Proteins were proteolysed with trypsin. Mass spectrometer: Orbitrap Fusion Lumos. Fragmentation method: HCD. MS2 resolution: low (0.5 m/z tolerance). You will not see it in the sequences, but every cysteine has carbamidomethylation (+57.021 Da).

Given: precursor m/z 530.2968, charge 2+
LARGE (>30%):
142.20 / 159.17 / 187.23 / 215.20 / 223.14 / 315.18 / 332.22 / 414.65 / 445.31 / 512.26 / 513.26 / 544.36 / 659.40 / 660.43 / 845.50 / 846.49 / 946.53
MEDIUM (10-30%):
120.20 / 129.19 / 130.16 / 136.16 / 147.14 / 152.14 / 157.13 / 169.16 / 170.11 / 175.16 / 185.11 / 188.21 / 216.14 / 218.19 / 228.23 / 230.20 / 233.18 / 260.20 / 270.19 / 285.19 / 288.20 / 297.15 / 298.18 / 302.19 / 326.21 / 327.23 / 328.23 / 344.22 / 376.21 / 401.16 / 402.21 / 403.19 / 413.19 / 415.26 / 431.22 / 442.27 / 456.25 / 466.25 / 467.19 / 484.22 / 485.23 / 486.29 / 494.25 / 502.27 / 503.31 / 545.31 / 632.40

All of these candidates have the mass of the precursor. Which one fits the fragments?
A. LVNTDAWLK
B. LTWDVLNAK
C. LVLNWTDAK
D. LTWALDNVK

(B)
Matched b and y ions per candidate: 5 for A, 11 for B, 4 for C and 6 for D.

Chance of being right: 0.99
Identified fragments: a2 at 187.23; y6 at 659.40; imm. W at 159.17; y7 at 845.50; y4++ at 223.14; b2 at 215.20; y4 at 445.31; y3 at 332.22; y5 at 544.36; y7 iso1 at 846.49; y3-NH3 at 315.18; y6 iso1 at 660.43; y8 at 946.53; b3 at 401.16; y1-H2O at 129.19; y1 at 147.14; y5 iso1 at 545.31; y2 at 218.19